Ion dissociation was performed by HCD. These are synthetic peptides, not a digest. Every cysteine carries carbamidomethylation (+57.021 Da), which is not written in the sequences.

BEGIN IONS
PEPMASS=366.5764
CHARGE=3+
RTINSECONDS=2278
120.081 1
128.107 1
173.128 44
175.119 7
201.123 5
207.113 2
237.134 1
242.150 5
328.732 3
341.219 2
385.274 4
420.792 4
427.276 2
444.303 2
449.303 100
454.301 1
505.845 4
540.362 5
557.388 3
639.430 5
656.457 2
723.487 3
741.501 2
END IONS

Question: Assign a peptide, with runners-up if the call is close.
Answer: SLGAIVLIRR, probability 99%

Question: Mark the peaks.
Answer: 173.128 = a2; 175.119 = y1; 201.123 = b2; 242.150 = int LGA; 328.732 = y5(2+); 341.219 = int GAIV; 385.274 = y6(2+); 420.792 = y7(2+); 427.276 = y3-17; 444.303 = y3; 449.303 = y8(2+); 505.845 = y9(2+); 540.362 = y4-17; 557.388 = y4; 639.430 = y5-17; 656.457 = y5

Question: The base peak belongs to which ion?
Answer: m/z 449.303 corresponds to y8(2+), i.e. the last 8 residues (GAIVLIRR), charge 2+.

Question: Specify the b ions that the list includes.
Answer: b2.